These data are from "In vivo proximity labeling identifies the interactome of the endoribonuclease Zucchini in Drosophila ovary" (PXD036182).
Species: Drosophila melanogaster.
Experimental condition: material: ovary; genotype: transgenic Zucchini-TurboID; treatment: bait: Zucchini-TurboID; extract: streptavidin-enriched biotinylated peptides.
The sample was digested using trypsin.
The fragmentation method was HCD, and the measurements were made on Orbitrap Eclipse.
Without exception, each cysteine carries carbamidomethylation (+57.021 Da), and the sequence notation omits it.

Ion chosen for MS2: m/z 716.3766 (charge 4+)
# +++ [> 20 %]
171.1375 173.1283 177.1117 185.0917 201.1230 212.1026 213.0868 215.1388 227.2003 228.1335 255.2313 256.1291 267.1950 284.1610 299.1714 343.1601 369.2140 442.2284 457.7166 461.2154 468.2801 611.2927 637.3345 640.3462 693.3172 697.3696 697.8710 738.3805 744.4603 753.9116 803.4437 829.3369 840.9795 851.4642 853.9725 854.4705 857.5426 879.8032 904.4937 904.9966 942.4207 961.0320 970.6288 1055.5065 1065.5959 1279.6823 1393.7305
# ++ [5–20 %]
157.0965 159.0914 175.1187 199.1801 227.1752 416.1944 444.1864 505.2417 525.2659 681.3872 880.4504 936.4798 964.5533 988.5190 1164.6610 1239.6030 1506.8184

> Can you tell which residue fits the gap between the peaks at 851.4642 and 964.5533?
The gap amounts to 113.0891; the matching residue is leucine or isoleucine (L/I) at residue mass 113.0841.

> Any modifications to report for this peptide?
Yes. Mods: oxidation on M3.

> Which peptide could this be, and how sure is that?
- DSM(+15.99)TSKYLLTTVINDVTLLTGKMSSK | 0.99

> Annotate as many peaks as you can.
y6 637.3345, y7 738.3805, y8 851.4642, y9 964.5533, y10 1065.5959, y11 1164.6610, y12 1279.6823, y12^2+ 640.3462, y13 1393.7305, y13^2+ 697.3696, y14 1506.8184, y14^2+ 753.9116, y15^2+ 803.4437, y16^2+ 853.9725, y17^2+ 904.4937, y18^2+ 961.0320, b7 829.3369, b8 942.4207, b9 1055.5065, int(TV-CO) 173.1283, int(LL-CO) 199.1801, int(TV) 201.1230, int(LT) 215.1388, int(LL) 227.1752, int(IN) 228.1335, int(IND) 343.1601, int(VIND) 442.2284, y13^2+ iso1 697.8710, y16^2+ iso1 854.4705, y17^2+ iso1 904.9966

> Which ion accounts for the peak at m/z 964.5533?
Peak at m/z 964.5533, assigned y9: the last 9 residues (LLTGKMSSK), charge 1+.